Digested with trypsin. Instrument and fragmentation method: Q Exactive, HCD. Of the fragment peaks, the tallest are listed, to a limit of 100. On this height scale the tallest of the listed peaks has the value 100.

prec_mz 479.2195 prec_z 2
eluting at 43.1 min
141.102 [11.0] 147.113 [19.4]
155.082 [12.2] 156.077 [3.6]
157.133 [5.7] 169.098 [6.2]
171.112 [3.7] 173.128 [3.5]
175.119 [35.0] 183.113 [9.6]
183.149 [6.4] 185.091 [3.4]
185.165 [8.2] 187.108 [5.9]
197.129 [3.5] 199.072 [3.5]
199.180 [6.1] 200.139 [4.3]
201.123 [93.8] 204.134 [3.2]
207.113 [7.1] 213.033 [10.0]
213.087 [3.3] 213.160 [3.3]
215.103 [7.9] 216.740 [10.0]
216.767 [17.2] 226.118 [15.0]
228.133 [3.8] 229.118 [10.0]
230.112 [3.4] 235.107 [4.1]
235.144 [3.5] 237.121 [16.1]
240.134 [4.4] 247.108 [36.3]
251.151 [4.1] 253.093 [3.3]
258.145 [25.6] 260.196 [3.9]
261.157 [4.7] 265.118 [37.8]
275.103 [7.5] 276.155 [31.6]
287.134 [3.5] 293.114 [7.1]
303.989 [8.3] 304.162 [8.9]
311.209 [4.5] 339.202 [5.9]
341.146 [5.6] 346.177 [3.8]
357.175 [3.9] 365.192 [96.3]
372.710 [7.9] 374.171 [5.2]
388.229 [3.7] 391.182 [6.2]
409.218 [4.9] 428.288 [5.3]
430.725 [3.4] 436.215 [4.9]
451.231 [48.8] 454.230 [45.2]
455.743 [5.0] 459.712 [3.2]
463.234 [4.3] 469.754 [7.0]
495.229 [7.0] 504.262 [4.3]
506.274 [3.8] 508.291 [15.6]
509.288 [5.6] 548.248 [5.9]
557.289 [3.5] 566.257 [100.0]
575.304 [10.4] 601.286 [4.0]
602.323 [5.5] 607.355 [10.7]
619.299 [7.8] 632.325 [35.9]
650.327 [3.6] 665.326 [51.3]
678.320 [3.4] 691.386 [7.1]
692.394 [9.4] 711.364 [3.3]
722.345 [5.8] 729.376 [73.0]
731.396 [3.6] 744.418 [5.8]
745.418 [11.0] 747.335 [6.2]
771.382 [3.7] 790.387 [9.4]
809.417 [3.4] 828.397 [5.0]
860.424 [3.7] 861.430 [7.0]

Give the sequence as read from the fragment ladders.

Since the precursor at m/z 479.2195 has charge 2+, its neutral mass is 956.424 Da.

Reading the y ions from the C-terminus, with water plus a proton (19.018) as the start:
y1 175.119: +156.101 = R
y2 304.162: +129.043 = E
y3 451.231: +147.069 = F
y4 566.257: +115.026 = D
y5 665.326: +99.069 = V
y6 828.397: +163.071 = Y
Delta mass, final y ion to intact peptide (MH+): 129.03 = E

The matched peptide is EYVDFER, calculated mass 956.424 Da.

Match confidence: 0.99
Interpreted peaks: y1 175.119, a2 265.118, b2-H2O 275.103, y2-NH3 287.134, b2 293.114, y2 304.162, b3-H2O 374.171, y3 451.231, y4-H2O 548.248, y4 566.257, y5 665.326, y6 828.397
Likely also present: DLPGALDEK, 2+, precursor 479.25. Ions: y1 147.113, b2 229.118, y2 276.155, y3 391.182, b5 454.230, y5 575.304, y6 632.325, y7 729.376